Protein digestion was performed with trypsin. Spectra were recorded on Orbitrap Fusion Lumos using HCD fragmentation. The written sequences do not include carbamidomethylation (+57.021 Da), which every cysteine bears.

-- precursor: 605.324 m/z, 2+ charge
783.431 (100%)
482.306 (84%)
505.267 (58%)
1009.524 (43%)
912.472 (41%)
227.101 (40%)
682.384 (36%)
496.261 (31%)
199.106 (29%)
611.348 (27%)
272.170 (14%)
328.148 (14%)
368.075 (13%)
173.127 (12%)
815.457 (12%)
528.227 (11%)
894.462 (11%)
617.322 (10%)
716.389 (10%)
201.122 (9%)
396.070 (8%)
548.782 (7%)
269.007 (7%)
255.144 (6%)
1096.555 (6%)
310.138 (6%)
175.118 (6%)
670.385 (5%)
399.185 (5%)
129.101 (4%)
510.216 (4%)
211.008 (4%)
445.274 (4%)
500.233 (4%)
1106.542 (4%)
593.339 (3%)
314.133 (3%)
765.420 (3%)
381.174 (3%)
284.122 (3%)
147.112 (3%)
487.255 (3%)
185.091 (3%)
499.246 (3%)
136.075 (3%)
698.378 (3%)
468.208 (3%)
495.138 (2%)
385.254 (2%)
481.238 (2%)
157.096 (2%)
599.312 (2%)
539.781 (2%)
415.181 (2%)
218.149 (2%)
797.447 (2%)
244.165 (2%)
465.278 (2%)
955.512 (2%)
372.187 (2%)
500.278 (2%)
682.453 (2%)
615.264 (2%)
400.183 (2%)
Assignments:
- y1+ +R, 175.118
- y2+ +P, 272.170
- y3+ +I, 385.254
- y4+ +P, 482.306
- y5+ +E, 611.348
- y6+ +A, 682.384
- y7+ +T, 783.431
- y8+ +E, 912.472
- y9+ +P, 1009.524
- y9++, 505.267
- y10+ +S, 1096.555
- y10++, 548.782
- b2+ +IS, 201.122
- y2-NH3+, 255.144
- y4-NH3+, 465.278
- y5-H2O+, 593.339
- y7-H2O+, 765.420
- y8-H2O+, 894.462
- y9-H2O++, 496.261
- y10-H2O++, 539.781
- a2+, 173.127
- internal SP-CO, 157.096
- internal SP, 185.091
- internal PE-CO, 199.106
- internal PE, 227.101
- internal PET-H2O, 310.138
- internal SPE, 314.133
- internal PET, 328.148
- internal PETA, 399.185
- internal SPET, 415.181
- internal PETAE, 528.227
Candidate: ISPETAEPIPR
Confidence in the match: very strong
Mods: none
Molecular formula: C53H88N14O18
Calculated monoisotopic mass: 1208.6401 Da
Matched intensity: 82%
Bond coverage: 10 of 10
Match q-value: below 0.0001
Measured neutral mass: 1208.633 Da